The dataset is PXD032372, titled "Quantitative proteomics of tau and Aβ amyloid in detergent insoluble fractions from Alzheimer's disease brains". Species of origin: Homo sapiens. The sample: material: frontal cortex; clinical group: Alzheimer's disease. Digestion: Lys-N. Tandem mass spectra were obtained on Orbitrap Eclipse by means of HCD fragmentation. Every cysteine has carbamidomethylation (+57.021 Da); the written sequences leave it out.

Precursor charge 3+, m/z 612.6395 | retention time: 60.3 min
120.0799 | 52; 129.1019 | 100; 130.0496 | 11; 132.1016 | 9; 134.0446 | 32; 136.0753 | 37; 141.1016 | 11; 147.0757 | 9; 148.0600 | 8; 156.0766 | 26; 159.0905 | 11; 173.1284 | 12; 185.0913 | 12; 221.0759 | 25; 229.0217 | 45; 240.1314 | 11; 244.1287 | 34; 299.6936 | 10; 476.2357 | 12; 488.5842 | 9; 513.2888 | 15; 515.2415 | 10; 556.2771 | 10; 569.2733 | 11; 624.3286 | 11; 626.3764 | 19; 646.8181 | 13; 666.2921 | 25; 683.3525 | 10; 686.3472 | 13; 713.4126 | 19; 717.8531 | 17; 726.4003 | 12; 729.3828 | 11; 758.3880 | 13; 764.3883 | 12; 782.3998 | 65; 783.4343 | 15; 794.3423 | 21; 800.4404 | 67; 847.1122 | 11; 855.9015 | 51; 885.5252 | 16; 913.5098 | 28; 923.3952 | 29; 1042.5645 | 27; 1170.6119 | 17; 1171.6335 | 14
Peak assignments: 134.0446 (y1); 221.0759 (y2); 666.2921 (y6); 794.3423 (y7); 923.3952 (y8); 513.2888 (b4); 626.3764 (b5); 713.4126 (b6); 800.4404 (b7); 913.5098 (b8); 1042.5645 (b9); 1170.6119 (b10); 885.5252 (a8); 159.0905 (immonium W)
Proposed peptides: {"AWRVISSIEQKTDTSD": "high"}
Modifications: none
Precursor error: -5.1 ppm
Intensity explained: 33%
Cleavages seen: 9 of 15
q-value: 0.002
Taxon: Homo sapiens
Neutral mass: 1834.897 Da
Peptide ends: one end was not made by the enzyme
Order taken from the database: A1-V4, K11-T14